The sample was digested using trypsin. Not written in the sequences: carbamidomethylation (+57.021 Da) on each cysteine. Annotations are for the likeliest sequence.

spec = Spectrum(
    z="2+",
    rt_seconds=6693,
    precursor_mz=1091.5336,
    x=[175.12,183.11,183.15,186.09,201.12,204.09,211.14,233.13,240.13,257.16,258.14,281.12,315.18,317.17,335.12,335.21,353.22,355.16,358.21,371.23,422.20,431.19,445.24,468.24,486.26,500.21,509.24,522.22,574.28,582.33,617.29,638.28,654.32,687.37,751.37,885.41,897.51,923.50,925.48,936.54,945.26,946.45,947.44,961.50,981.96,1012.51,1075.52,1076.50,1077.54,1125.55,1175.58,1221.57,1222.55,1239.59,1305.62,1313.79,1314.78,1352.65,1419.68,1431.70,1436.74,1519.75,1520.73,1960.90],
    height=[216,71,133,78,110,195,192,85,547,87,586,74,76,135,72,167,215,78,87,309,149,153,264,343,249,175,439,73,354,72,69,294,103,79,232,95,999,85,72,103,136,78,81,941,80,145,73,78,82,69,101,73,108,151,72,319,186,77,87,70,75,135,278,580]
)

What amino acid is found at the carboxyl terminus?
It is lysine (K).

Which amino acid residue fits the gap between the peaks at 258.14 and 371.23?
That is a gap of 113.09, so it matches leucine or isoleucine (L/I) (residue mass 113.08).

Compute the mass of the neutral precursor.
The value is 2181.053 Da, the product of (m/z − 1.00728) and 2.

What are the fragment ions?
ion	m/z
y(3) +M[Oxidation]QK	422.20
y(4) +S	509.24
y(5) +E	638.28
y(6) +I	751.37
y(8) +PL	961.50
y(10) +YD	1239.59
b(2) +EK	258.14
b(3) +L	371.23
b(4) +D	486.26
b(10)	1221.57
b(12) +PL	1431.70
y(2)-H2O	257.16
y(3)-CH4SO	358.21
y(4)-CH4SO	445.24
y(5)-CH4SO	574.28
y(6)-CH4SO	687.37
y(8)-CH4SO	897.51
y(10)-NH3	1222.55
b(2)-H2O	240.13
b(3)-H2O	353.22
b(4)-H2O	468.24
b(8)-H2O	925.48

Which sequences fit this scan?
EKLDITNEYDPLIESM[Oxidation]QK (high, 99%)

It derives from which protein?
Rab GTPase domain-containing protein (A0A3Q0KDD7), residues 121 to 138.

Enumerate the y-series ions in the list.
y3, y4, y5, y6, y8 and y10.

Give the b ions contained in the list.
b2, b3, b4, b10 and b12.